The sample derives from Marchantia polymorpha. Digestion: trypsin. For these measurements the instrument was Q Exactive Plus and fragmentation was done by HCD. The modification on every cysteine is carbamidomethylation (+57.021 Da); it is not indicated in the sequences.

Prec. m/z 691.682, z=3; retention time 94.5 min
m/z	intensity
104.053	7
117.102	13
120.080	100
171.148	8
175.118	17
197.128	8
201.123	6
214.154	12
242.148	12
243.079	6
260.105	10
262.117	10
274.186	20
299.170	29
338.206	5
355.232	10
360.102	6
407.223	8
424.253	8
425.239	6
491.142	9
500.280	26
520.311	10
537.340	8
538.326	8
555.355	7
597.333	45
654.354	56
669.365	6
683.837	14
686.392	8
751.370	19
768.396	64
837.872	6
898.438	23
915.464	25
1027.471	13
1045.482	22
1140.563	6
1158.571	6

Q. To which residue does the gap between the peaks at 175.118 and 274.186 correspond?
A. A gap of 99.068 fits valine (V), residue mass 99.068.

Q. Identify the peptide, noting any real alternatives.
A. QLLSLMEDDLFNGPPEVR [secure]

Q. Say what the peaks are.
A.
ion	m/z
immonium M	104.053
immonium F	120.080
y1	175.118
int LS	201.123
a2	214.154
b2	242.148
int FN	262.117
y2	274.186
y5^2	299.170
b3-17	338.206
b3	355.232
int EDD	360.102
b4-18	424.253
b4-17	425.239
int MEDD	491.142
y4	500.280
b5-18	537.340
b5-17	538.326
y5	597.333
y6	654.354
b6-17	669.365
b6	686.392
y7-17	751.370
y7	768.396
y8-17	898.438
y8	915.464
b9-18	1027.471
b9	1045.482
b10-18	1140.563
b10	1158.571

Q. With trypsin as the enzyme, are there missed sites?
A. None.